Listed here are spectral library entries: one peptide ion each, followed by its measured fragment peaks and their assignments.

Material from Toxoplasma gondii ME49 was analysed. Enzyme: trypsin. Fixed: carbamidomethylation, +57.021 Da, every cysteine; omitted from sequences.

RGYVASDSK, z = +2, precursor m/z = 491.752
```text
• 923.447 — 2
• 854.400 — 6
• 836.389 — 15 b8
• 818.379 — 3 b8-H2O
• 808.397 — 2 a8
• 762.411 — 2
• 749.358 — 100 b7
• 732.332 — 5 b7-NH3
• 731.346 — 2 b7-H2O
• 694.272 — 2
• 677.373 — 3
• 663.342 — 6
• 651.358 — 2
• 634.331 — 5 b6
• 606.334 — 3 a6
• 592.305 — 4
• 547.299 — 9 b5
• 519.304 — 3 a5
• 507.241 — 3 y5
• 483.238 — 7 parent-NH3++
• 482.746 — 26 parent-H2O++
• 476.262 — 7 b4
• 474.232 — 2
• 473.741 — 4
• 468.735 — 2
• 462.227 — 3
• 453.221 — 2
• 436.204 — 5 y4
• 381.708 — 2
• 349.172 — 3 y3
• 331.161 — 2 y3-H2O
• 320.160 — 2 GYV internal
• 274.152 — 2 b5++
• 234.145 — 61 y2
• 221.092 — 4 GY internal
• 217.118 — 3 y2-NH3
• 216.134 — 9 y2-H2O
• 193.097 — 4 GY-CO internal
• 157.108 — 2
• 147.113 — 15 y1
```
Confidence: 99%

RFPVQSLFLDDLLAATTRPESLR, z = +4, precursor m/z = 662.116
```text
• 1318.685 — 9 b11
• 1033.067 — 6
• 1009.547 — 23 y18++
• 1001.527 — 7
• 983.531 — 8
• 975.539 — 25 b8
• 909.492 — 100 y16++
• 835.959 — 74 y15++
• 828.472 — 35 b7
• 800.480 — 7 a7
• 794.702 — 6
• 779.416 — 87 y14++
• 770.410 — 6 y14-H2O++
• 732.434 — 7
• 721.902 — 45 y13++
• 721.573 — 5
• 715.389 — 30 b6
• 712.900 — 7 y13-H2O++
• 697.379 — 21 b6-H2O
• 664.389 — 21 y12++
• 643.805 — 15
• 630.061 — 6
• 628.358 — 18 b5
• 621.099 — 5
• 607.846 — 49 y11++
• 601.330 — 6 y5
• 551.304 — 21 y10++
• 515.786 — 14 y9++
• 500.298 — 14 b4
• 488.274 — 6 b8++
• 414.740 — 7 b7++
• 405.734 — 14 b7-H2O++
• 358.198 — 8 b6++
• 349.192 — 17 b6-H2O++
• 344.146 — 11 LDD internal
• 314.682 — 6 b5++
• 235.119 — 5
• 233.165 — 8
• 187.121 — 6
• 173.128 — 6
```
Confidence: 99%

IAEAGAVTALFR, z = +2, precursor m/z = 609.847
```text
• 1105.599 — 49 y11
• 1034.563 — 83 y10
• 1016.525 — 15
• 925.433 — 25
• 905.521 — 94 y9
• 834.484 — 100 y8
• 797.369 — 17
• 790.400 — 15
• 777.457 — 25 y7
• 756.409 — 21
• 732.324 — 15
• 729.336 — 15
• 714.853 — 17
• 706.424 — 53 y6
• 691.364 — 15
• 642.336 — 15
• 607.355 — 52 y5
• 573.727 — 18
• 569.275 — 16
• 558.649 — 20
• 555.731 — 22
• 554.184 — 19
• 548.828 — 18
• 536.835 — 15
• 506.300 — 32
• 496.294 — 14
• 338.162 — 15
• 329.137 — 16
• 314.171 — 22 b3
• 311.144 — 16
• 272.125 — 16 AEA internal
• 244.153 — 16
• 242.127 — 16
• 215.128 — 26
• 201.095 — 35
• 197.126 — 15
• 185.127 — 73 b2
• 175.117 — 25 y1
• 173.105 — 29
• 157.130 — 50
```
Confidence: 99%

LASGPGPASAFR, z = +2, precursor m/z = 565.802
```text
• 1017.506 — 14 y11
• 946.476 — 67 y10
• 885.446 — 7
• 859.442 — 28 y9
• 805.378 — 7
• 802.419 — 76 y8
• 705.368 — 34 y7
• 648.346 — 44 y6
• 621.308 — 8
• 588.981 — 12
• 557.310 — 14
• 556.790 — 47
• 547.783 — 10
• 522.254 — 10
• 516.189 — 8
• 509.269 — 10
• 502.750 — 6
• 500.254 — 10 y11-H2O++
• 480.257 — 11 y4
• 473.740 — 15 y10++
• 464.734 — 15 y10-H2O++
• 452.227 — 6
• 430.233 — 29
• 421.219 — 10 y9-H2O++
• 401.714 — 100 y8++
• 380.194 — 6
• 353.188 — 7 y7++
• 324.687 — 18
• 311.167 — 9
• 299.138 — 8 SGPG internal
• 276.090 — 6
• 272.150 — 7
• 258.128 — 7
• 235.117 — 7
• 227.109 — 10
• 185.125 — 45
• 175.119 — 12 y1
• 157.128 — 39
• 155.088 — 7
• 147.110 — 9
```
Confidence: 99%